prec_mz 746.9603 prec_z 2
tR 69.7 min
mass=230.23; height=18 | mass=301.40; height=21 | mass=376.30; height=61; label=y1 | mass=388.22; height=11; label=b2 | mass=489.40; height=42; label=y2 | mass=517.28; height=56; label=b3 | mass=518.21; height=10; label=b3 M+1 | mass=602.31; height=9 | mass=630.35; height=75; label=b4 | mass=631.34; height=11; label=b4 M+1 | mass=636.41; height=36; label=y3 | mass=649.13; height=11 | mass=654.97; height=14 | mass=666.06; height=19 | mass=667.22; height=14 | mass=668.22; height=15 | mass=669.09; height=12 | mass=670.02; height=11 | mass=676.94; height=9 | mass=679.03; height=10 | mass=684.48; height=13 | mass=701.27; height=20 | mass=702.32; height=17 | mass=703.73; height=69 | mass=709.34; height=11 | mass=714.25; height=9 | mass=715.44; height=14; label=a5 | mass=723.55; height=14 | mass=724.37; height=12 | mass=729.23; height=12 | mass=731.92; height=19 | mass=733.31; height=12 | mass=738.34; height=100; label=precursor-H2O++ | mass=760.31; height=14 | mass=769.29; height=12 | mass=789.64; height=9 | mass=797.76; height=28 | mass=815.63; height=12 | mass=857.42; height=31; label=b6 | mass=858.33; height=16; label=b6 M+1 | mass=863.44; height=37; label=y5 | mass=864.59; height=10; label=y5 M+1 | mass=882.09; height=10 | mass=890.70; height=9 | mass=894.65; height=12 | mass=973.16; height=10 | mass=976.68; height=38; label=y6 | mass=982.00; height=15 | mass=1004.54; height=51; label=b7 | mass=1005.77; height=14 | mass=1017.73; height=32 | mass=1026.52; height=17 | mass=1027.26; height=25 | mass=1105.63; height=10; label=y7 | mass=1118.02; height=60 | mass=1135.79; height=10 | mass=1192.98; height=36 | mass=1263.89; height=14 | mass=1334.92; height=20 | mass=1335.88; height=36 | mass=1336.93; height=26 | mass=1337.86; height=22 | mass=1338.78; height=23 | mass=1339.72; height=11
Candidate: (+229.16)-ASELLNFIK(+229.16) [99%]
Modified residues: a TMT 6/10/11-plex tag on the N-terminus and a TMT 6/10/11-plex tag on K9 | Molecular formula: C64[13C]8H119N13[15N]2O18 | Matched intensity: 42% | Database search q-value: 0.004 | Source protein: Afadin (AFDN, P55196) | Species: Homo sapiens | Termini: one end was not made by the enzyme

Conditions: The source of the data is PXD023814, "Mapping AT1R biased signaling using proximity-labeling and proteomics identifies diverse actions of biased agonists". Origin (species): Homo sapiens. Sample details: material: cells (streptavidin-enriched proximity-labeled proteins); genotype: doxycycline-inducible AT1R-APEX overexpression; extract: biotin-streptavidin enrichment; method: TMT multiplexed labeling, Orbitrap. Proteolytic enzyme: trypsin. Fragmentation was carried out by CID. Fragment tolerance: 0.5 m/z.